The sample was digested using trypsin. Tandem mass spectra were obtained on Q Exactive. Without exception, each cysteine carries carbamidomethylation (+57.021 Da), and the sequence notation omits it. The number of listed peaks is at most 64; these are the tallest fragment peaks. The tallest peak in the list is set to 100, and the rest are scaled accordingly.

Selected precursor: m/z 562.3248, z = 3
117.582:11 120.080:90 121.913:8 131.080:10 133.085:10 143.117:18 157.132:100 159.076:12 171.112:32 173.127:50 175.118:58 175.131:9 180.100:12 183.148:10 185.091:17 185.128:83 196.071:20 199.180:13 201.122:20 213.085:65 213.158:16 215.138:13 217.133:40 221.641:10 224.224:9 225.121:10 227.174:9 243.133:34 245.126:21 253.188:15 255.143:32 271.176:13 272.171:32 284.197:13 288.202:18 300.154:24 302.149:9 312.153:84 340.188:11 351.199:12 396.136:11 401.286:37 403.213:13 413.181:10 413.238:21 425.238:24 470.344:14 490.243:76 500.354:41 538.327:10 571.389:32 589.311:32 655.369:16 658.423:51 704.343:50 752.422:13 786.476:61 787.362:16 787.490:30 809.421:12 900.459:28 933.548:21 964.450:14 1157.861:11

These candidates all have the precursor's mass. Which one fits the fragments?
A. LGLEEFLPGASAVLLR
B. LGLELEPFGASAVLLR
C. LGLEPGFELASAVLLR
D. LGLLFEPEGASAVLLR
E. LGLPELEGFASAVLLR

B = LGLELEPFGASAVLLR.

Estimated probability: 99%
Labelled peaks: 175.118: y(1); 288.202: y(2); 401.286: y(3); 500.354: y(4); 571.389: y(5); 658.423: y(6); 786.476: y(8); 933.548: y(9); 171.112: b(2); 284.197: b(3); 413.238: b(4); 655.369: b(6); 752.422: b(7); 271.176: y(2)-17; 143.117: a(2); 300.154: GLE internal; 302.149: PFG internal; 340.188: LEP internal; 120.080: immonium F